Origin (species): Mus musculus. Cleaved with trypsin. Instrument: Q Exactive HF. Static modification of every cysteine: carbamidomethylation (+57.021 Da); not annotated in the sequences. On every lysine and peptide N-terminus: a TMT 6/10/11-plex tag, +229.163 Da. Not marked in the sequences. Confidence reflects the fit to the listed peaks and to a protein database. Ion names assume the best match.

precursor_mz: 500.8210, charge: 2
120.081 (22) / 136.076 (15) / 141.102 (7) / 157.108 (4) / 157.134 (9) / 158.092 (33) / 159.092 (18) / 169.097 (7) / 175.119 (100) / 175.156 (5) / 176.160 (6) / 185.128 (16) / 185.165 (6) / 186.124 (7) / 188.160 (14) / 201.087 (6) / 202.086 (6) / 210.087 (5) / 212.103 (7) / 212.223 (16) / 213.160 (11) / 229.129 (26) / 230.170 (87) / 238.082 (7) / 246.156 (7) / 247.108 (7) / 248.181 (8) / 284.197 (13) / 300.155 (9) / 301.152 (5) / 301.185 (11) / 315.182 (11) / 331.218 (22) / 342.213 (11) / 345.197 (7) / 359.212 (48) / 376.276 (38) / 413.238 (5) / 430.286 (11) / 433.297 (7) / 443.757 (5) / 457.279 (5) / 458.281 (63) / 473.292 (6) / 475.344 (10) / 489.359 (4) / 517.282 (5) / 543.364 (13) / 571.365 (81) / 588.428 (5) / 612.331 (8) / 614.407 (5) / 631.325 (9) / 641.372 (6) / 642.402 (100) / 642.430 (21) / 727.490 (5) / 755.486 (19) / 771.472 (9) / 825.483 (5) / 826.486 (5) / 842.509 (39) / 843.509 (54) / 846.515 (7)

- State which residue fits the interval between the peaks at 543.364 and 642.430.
  The interval measures 99.066 and matches valine (V), residue mass 99.068.

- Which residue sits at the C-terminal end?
  Arginine, i.e. R.

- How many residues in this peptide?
  7 residues in total.

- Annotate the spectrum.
  157.108 y1-H2O, 157.134 internal-LA-CO, 158.092 y1-NH3, 175.119 y1, 185.128 internal-LA, 185.165 internal-VL-CO, 213.160 internal-VL, 229.129 y2-NH3, 230.170 cleaved tag, 246.156 y2, 284.197 internal-VLA, 331.218 a1, 342.213 y3-NH3, 359.212 b1, 430.286 a2, 458.281 b2, 543.364 y5, 571.365 b3, 614.407 a4, 642.402 b4, 642.430 y6, 727.490 a5, 755.486 b5

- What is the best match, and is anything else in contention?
  EVLALAR (99%)

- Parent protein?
  L-gulonolactone oxidase (Gulo, P58710), residues 35 to 41 (shared; other genes: 1).

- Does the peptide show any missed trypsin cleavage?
  It has none.

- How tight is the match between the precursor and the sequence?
  The m/z calculates to 500.8213, so the error is -0.5 ppm.

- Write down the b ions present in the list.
  b1, b2, b3, b4 and b5.